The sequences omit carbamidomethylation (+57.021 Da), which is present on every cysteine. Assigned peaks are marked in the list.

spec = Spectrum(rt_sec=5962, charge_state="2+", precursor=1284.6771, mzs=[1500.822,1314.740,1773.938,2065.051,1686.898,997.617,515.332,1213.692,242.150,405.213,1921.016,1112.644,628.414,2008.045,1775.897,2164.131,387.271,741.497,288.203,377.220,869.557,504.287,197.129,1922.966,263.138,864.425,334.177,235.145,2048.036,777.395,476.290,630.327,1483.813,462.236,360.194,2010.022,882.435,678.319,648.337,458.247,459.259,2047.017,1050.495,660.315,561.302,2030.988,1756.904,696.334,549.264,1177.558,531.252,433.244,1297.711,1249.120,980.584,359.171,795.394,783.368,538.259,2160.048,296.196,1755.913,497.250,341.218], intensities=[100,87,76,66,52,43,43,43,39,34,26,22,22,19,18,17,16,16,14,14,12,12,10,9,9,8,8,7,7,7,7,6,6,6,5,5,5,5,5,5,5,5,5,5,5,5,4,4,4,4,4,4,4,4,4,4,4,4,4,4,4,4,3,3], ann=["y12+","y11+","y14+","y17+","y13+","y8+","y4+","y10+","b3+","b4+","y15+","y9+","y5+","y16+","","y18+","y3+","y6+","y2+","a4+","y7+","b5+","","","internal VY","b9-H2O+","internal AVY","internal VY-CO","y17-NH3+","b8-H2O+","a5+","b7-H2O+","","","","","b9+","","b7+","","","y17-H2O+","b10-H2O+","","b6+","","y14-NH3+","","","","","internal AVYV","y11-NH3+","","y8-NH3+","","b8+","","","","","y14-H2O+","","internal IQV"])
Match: AAVYVGSFSWWTTDQQLIQVIR
Probability: 99%
Close rivals: none in contention
Calculated monoisotopic mass: 2567.3173 Da
Precursor error: +8.7 ppm
Share of listed intensity explained: 88%
Bond coverage: 18 of 21
From protein: Cleavage and polyadenylation specificity factor subunit 7 (CPSF7, Q8N684)
Residues: 82-103
Precursor neutral mass: 2567.340 Da
Stretches of unproven order: A1-V3, I21-R22

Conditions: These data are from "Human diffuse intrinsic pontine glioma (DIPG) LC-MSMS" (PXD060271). Organism: Homo sapiens. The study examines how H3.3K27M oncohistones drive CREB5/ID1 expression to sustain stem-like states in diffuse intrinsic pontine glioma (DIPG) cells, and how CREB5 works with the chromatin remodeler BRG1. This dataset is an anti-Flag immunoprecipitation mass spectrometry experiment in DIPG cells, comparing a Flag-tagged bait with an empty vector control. Whole cell lysates pulled down with anti-Flag affinity gel; eluates run on SDS-PAGE, Coomassie-stained, all bands excised and in-gel digested; LC-MS/MS on Q Exactive HF; proteins searched against human UniProt at 1% FDR. The proteins were cleaved with trypsin. These are HCD spectra acquired on Q Exactive HF.